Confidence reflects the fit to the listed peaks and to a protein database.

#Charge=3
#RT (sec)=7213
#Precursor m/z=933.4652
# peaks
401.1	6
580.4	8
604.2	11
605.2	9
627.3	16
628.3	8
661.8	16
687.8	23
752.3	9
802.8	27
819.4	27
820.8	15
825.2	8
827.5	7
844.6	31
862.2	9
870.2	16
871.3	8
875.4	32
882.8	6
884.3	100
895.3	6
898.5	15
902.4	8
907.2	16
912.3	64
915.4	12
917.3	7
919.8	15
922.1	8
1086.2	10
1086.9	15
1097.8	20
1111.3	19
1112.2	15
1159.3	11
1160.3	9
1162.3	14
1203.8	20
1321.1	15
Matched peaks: 580.4 -> b7++, 627.3 -> y7, 628.3 -> y7 isotope, 802.8 -> y23+++, 820.8 -> y17++, 844.6 -> b13++, 870.2 -> y18++, 884.3 -> b14-NH3++ or b14-H2O++, 917.3 -> y19-H2O++, 1086.9 -> b17++, 1097.8 -> y21++, 1111.3 -> y11, 1112.2 -> y11 isotope, 1159.3 -> b7, 1160.3 -> b7 isotope, 1203.8 -> y23++
Best match: [TMT6plex]-YPDRWIVPGGGMEPEEEPGGAAVR
Confidence: 90%
Could also be: nothing close
Modifications: a TMT 6/10/11-plex tag on the N-terminus
Calculated monoisotopic mass: 2797.3697 Da
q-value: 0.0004
Measured neutral mass: 2797.374 Da
Order taken from the database: P2-D3, R4-I6, P8-E13, P14-E17, P18-R24

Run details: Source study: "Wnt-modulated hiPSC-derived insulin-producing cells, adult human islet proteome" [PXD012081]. Species of origin: Homo sapiens. Cells and islets lysed, FASP digestion, TMT 11-plex labelling, offline basic pH reversed-phase fractionation into 12 fractions; nanoLC (Accucore C18, 2.5 h gradient) on Orbitrap Fusion with multi-notch SPS-MS3 quantification. Conditions of this sample: run type: fraction series; material: hiPSC-derived pancreatic endocrine cells and adult pancreatic islets (mixed in TMT pool); extract: basic pH reversed-phase peptide fraction. The proteins underwent trypsin digestion. Run on Orbitrap Fusion, fragmented with CID. The fragment scans are low resolution (about ±0.5 m/z).